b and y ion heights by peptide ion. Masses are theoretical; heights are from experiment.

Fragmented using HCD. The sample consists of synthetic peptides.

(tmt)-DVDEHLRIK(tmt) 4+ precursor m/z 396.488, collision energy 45
• m=299.206 i=30 [y5^3]
• m=323.234 i=60 [y3^2]
• m=345.197 i=999 [b1]
• m=376.276 i=250 [y1]
• m=379.776 i=190 [y4^2]
• m=444.266 i=170 [b2]
• m=448.306 i=50 [y5^2]
• m=489.360 i=170 [y2]
• m=512.827 i=10 [y6^2]
• m=559.292 i=400 [b3]
• m=570.340 i=10 [y7^2]
• m=688.335 i=60 [b4]

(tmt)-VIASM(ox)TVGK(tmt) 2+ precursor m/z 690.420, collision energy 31
• m=329.239 i=999 [b1]
• m=376.276 i=879 [y1]
• m=433.297 i=619 [y2]
• m=442.323 i=919 [b2]
• m=513.360 i=539 [b3]
• m=532.366 i=350 [y3]
• m=600.392 i=140 [b4]
• m=633.413 i=440 [y4]
• m=867.481 i=370 [y6]
• m=938.518 i=579 [y7]
• m=1004.565 i=549 [b8]
• m=1051.602 i=539 [y8]

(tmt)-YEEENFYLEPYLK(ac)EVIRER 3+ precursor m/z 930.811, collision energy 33
• m=175.119 i=340 [y1]
• m=230.635 i=10 [y3^2]
• m=287.177 i=10 [y4^2]
• m=304.162 i=60 [y2]
• m=336.711 i=160 [y5^2]
• m=393.234 i=140 [b1]
• m=401.233 i=20 [y6^2]
• m=460.263 i=30 [y3]
• m=486.285 i=20 [y7^2]
• m=522.276 i=120 [b2]
• m=542.827 i=50 [y8^2]
• m=573.347 i=20 [y4]
• m=624.359 i=10 [y9^2]
• m=651.319 i=110 [b3]
• m=672.415 i=30 [y5]
• m=672.885 i=999 [y10^2]
• m=737.407 i=80 [y11^2]
• m=780.361 i=120 [b4]
• m=793.949 i=50 [y12^2]
• m=801.458 i=40 [y6]
• m=875.480 i=60 [y13^2]
• m=894.404 i=300 [b5]
• m=949.015 i=40 [y14^2]
• m=971.563 i=50 [y7]
• m=1006.036 i=110 [y15^2]
• m=1041.473 i=310 [b6]
• m=1070.557 i=70 [y16^2]
• m=1084.647 i=20 [y8]
• m=1135.079 i=60 [y17^2]
• m=1199.600 i=80 [y18^2]
• m=1204.536 i=170 [b7]
• m=1244.136 i=20 [b17^2]
• m=1308.657 i=120 [b18^2]
• m=1344.763 i=100 [y10]
• m=1446.663 i=170 [b9]
• m=1473.806 i=10 [y11]

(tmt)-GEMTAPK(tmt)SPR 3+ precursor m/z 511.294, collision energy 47
• m=175.119 i=999 [y1]
• m=272.172 i=340 [y2]
• m=287.192 i=200 [b1]
• m=359.204 i=140 [y3]
• m=407.261 i=160 [y5^2]
• m=416.234 i=929 [b2]
• m=442.779 i=120 [y6^2]
• m=547.275 i=619 [b3]
• m=558.823 i=80 [y8^2]
• m=587.339 i=130 [b7^2]
• m=648.322 i=669 [b4]
• m=679.381 i=100 [b9^2]
• m=719.360 i=410 [b5]
• m=813.514 i=170 [y5]
• m=884.552 i=130 [y6]
• m=985.599 i=70 [y7]

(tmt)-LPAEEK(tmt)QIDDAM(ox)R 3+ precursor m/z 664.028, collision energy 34
• m=175.119 i=250 [y1]
• m=343.254 i=999 [b1]
• m=393.191 i=280 [y3]
• m=440.307 i=10 [b2]
• m=508.218 i=150 [y4]
• m=511.344 i=40 [b3]
• m=563.847 i=120 [b6^2]
• m=611.327 i=50 [y8^2]
• m=623.245 i=20 [y5]
• m=627.877 i=180 [b7^2]
• m=640.387 i=80 [b4]
• m=675.848 i=40 [y9^2]
• m=684.419 i=80 [b8^2]
• m=741.932 i=300 [b9^2]
• m=769.429 i=40 [b5]
• m=799.445 i=490 [b10^2]
• m=824.414 i=230 [y12^2]
• m=834.964 i=110 [b11^2]
• m=908.482 i=30 [b12^2]

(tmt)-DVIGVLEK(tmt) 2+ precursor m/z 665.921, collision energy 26
• m=345.197 i=440 [b1]
• m=376.276 i=699 [y1]
• m=444.266 i=579 [b2]
• m=505.318 i=210 [y2]
• m=557.350 i=899 [b3]
• m=614.371 i=290 [b4]
• m=618.402 i=639 [y3]
• m=713.440 i=529 [b5]
• m=717.471 i=260 [y4]
• m=774.492 i=999 [y5]
• m=826.524 i=320 [b6]
• m=887.576 i=529 [y6]
• m=955.566 i=490 [b7]

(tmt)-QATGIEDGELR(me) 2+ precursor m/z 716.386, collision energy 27
• m=189.135 i=300 [y1]
• m=302.219 i=999 [y2]
• m=358.229 i=370 [b1]
• m=429.266 i=230 [b2]
• m=488.283 i=989 [y4]
• m=530.314 i=130 [b3]
• m=587.335 i=70 [b4]
• m=603.310 i=180 [y5]
• m=700.419 i=130 [b5]
• m=732.352 i=70 [y6]
• m=829.462 i=150 [b6]
• m=902.458 i=100 [y8]
• m=944.489 i=659 [b7]
• m=1001.510 i=40 [b8]
• m=1003.505 i=130 [y9]
• m=1074.543 i=210 [y10]
• m=1130.553 i=579 [b9]
• m=1243.637 i=150 [b10]

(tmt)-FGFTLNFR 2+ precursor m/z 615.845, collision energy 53
• m=175.119 i=699 [y1]
• m=322.187 i=140 [y2]
• m=377.239 i=460 [b1]
• m=399.219 i=30 [y6^2]
• m=434.260 i=999 [b2]
• m=436.230 i=50 [y3]
• m=549.314 i=50 [y4]
• m=581.328 i=649 [b3]
• m=650.362 i=20 [y5]
• m=682.376 i=210 [b4]
• m=795.460 i=20 [b5]
• m=854.452 i=20 [y7]

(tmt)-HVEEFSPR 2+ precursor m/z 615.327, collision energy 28
• m=175.119 i=210 [y1]
• m=272.172 i=270 [y2]
• m=359.204 i=110 [y3]
• m=362.695 i=100 [b4^2]
• m=367.229 i=829 [b1]
• m=436.229 i=50 [b5^2]
• m=466.298 i=390 [b2]
• m=479.745 i=60 [b6^2]
• m=506.272 i=999 [y4]
• m=595.340 i=589 [b3]
• m=635.315 i=609 [y5]
• m=724.383 i=819 [b4]
• m=764.357 i=350 [y6]
• m=863.426 i=589 [y7]
• m=871.451 i=250 [b5]
• m=958.483 i=480 [b6]
• m=1055.536 i=110 [b7]